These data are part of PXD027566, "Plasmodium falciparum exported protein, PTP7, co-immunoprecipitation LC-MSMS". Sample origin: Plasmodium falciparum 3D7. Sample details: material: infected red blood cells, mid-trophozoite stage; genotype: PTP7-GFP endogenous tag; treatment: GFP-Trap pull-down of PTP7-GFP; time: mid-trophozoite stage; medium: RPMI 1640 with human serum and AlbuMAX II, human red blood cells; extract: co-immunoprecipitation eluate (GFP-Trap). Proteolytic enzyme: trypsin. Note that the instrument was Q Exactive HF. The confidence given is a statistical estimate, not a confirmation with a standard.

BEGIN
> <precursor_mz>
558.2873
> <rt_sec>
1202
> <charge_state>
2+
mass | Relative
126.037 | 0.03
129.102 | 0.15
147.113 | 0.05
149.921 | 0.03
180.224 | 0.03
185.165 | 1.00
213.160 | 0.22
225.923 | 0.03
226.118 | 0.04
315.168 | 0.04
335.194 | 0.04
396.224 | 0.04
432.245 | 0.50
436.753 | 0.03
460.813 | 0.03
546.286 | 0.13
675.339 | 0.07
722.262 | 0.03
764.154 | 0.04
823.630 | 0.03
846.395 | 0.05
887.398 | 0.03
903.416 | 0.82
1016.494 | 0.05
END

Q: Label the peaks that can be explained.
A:
147.113 → y(1) +K
335.194 → y(3) +ST
432.245 → y(4) +P
546.286 → y(5) +N
846.395 → y(8) +GNE
903.416 → y(9) +G
1016.494 → y(10) +L
213.160 → b(2) +VL
129.102 → y(1)-H2O
185.165 → a(2)

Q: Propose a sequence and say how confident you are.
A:
* VLGGNENPSTK - almost certain

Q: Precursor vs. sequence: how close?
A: A theoretical m/z of 558.2882 puts the error at -1.6 ppm.

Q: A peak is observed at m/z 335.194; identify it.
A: That's y(3) at m/z 335.194, in other words the last 3 residues (STK), charge 1+.

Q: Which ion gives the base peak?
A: The peak at m/z 185.165 is the ion a(2), which here means the first 2 residues (VL), charge 1+, minus CO.